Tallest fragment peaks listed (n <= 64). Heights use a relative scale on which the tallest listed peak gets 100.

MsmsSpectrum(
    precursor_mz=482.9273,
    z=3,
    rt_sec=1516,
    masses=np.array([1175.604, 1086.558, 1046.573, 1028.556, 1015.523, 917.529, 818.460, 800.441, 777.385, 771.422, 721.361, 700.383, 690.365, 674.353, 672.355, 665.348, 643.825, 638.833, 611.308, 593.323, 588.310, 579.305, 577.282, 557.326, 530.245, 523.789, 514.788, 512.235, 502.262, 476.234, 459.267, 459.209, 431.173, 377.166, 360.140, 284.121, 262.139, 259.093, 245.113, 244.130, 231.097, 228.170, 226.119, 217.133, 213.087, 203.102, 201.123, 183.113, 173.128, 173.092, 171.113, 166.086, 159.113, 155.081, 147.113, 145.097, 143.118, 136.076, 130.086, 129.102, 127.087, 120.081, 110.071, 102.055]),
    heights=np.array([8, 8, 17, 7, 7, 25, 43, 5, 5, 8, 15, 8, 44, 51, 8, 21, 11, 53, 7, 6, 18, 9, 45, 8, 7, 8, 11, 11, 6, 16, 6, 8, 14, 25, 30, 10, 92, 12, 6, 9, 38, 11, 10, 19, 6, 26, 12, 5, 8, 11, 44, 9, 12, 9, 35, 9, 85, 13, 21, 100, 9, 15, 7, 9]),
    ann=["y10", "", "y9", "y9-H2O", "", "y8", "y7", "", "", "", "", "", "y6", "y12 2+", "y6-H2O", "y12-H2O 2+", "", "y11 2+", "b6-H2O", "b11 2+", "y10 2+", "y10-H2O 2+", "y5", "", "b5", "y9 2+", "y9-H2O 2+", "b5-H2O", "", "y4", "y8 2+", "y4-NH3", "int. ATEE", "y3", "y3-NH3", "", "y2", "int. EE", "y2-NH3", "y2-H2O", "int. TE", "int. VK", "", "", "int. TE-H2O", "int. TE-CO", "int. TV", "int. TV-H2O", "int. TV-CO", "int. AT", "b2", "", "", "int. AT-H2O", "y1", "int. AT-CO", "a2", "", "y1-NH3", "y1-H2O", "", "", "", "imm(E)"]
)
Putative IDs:
#1 VATEEVKITVDDK, probability 99%
Modified residues: none
Formula: C62H107N15O24
Theoretical neutral mass: 1445.7613 Da
Precursor error: -0.9 ppm
Backbone bonds with an ion: 12 of 12
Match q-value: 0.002
Source protein: Alpha-S2-casein (CSN1S2, P02663)
Organism: Bos taurus
Order not fixed by the main ion series: none

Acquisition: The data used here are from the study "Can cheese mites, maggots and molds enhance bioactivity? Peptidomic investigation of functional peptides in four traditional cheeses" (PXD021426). The study's record names Bos taurus and Ovis aries. Cheese shaken and sonicated in water at 40 °C, centrifuged, Folch extraction and C18 SPE, filtered; nanoLC on Magic C18 column, 60-min gradient, Q Exactive Plus data-dependent HCD MS/MS. Experimental condition: material: cheese; extract: water extract, Folch upper phase, C18 SPE peptides. Proteins were proteolysed with trypsin.